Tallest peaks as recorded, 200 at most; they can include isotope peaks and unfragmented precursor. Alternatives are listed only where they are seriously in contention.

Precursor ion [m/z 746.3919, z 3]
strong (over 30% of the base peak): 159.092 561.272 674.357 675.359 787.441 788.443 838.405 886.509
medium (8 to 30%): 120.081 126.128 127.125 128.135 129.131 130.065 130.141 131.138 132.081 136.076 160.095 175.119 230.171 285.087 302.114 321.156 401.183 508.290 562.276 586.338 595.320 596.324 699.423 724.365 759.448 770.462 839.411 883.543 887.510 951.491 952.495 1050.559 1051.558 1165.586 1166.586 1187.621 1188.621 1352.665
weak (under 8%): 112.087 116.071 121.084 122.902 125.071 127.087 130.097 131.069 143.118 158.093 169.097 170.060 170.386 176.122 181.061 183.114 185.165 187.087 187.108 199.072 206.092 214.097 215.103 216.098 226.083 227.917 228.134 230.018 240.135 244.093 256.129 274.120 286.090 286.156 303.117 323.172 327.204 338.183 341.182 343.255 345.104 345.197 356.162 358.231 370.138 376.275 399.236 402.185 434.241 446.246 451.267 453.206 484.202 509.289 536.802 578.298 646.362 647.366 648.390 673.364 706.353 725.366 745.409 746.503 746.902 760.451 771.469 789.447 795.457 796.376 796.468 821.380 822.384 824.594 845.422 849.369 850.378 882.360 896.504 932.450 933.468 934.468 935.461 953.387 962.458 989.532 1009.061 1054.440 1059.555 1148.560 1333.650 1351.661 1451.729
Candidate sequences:
- [+229.1629]-DTDIIVWDVINESGLYR	0.99
Formula: C98[13C]4H158N23[15N]O32; Precursor error: -1.8 ppm; Intensity explained: 78%; From protein: WD repeat-containing protein 3 (WDR3, Q9UNX4); Residues: 128-144; Taxon: Homo sapiens; Measured neutral mass: 2236.154 Da; Residues whose order the peaks leave open: none
Fragment matches: y1 175.119, y2 338.183, y3 451.267, y4 508.290, y5 595.320, y6 724.365, y7 838.405, y8 951.491, y9 1050.559, y10 1165.586, y11 1351.661, b1 345.197, b2 446.246, b3 561.272, b4 674.357, b5 787.441, b6 886.509, b8 1187.621, y1-NH3 158.093, y2-NH3 321.156, y3-NH3 434.241, y5-NH3 578.298, y6-H2O 706.353, y7-NH3 821.380, y8-NH3 934.468, y10-NH3 1148.560, y11-H2O 1333.650, a4 646.362, a5 759.448, internal DV-CO 187.108, internal DV 215.103, internal NE-CO 216.098, internal NE-H2O 226.083, internal IN 228.134, internal NE 244.093, internal WD-CO 274.120, internal VW 286.156, internal WD 302.114, internal VIN 327.204, internal IVW 399.236, internal VWD 401.183, imm R-NH3 112.087, imm Y 136.076, imm W 159.092, tag ion 230.171, tag reporter 126.128, tag reporter 127.125, tag reporter 128.135, tag reporter 129.131, tag reporter 130.141, tag reporter 131.138, imm W iso1 160.095, y1 iso1 176.122, internal WD iso1 303.117, internal VWD iso1 402.185, y4 iso1 509.289, b3 iso1 562.276, y5 iso1 596.324, a4 iso1 647.366, b4 iso1 675.359, y6 iso1 725.366, a5 iso1 760.451, b5 iso1 788.443, b5 iso2 789.447, y7-NH3 iso1 822.384, y7 iso1 839.411, b6 iso1 887.510, y8 iso1 952.495, y9 iso1 1051.558, y10 iso1 1166.586, b8 iso1 1188.621

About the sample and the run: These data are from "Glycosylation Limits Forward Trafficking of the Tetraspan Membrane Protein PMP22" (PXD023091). Origin (species): Homo sapiens. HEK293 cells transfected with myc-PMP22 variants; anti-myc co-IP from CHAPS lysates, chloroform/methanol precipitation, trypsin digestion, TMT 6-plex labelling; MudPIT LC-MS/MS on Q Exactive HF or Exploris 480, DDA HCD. Sample details: strain: HEK293; material: cell lysate; treatment: anti-myc co-immunoprecipitation (PMP22 bait); extract: anti-myc immunoprecipitate; method: TMT 6-plex, MudPIT LC-MS/MS. Protein cleavage by trypsin. These are HCD spectra.